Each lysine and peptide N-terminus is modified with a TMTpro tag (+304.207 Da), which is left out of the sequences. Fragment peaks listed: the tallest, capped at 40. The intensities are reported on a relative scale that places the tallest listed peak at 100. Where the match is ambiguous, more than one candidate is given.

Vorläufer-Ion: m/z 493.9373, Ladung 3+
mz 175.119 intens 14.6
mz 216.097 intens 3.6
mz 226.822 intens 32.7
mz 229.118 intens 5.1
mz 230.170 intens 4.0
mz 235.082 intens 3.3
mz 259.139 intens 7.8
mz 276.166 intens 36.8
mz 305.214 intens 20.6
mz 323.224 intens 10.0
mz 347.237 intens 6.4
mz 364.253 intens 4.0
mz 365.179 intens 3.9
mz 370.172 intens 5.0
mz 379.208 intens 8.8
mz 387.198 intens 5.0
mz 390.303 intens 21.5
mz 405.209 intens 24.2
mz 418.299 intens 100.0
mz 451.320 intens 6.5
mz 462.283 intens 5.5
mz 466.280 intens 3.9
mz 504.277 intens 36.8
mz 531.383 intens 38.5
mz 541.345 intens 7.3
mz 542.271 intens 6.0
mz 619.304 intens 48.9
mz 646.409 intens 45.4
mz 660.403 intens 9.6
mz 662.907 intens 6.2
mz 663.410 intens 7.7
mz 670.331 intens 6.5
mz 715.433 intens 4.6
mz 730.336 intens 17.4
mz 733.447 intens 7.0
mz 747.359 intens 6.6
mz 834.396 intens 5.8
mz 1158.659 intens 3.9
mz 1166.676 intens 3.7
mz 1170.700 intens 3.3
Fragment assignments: 175.119: y1 +R, 276.166: y2 +T, 405.209: y3 +E, 504.277: y4 +V, 619.304: y5 +D, 747.359: y6 +Q, 834.396: y7 +S, 418.299: b1 +L, 531.383: b2 +I, 646.409: b3 +D, 733.447: b4 +S, 259.139: y2-17, 387.198: y3-18, 730.336: y6-17, 365.179: y6-18^2, 715.433: b4-18, 390.303: a1, 216.097: int. SQ, 229.118: int. ID, 305.214: intact tag
Proposed sequence: LIDSQDVETR
Posterior probability: 0.99
Alternatives: -
Theoretical neutral mass: 1478.7901 Da
Precursor error: -0.0 ppm
Matched intensity: 76%
Backbone bonds with an ion: 9 of 9
Residues whose order the peaks leave open: none

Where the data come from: The proteins underwent trypsin digestion. MS used: Orbitrap Fusion Lumos.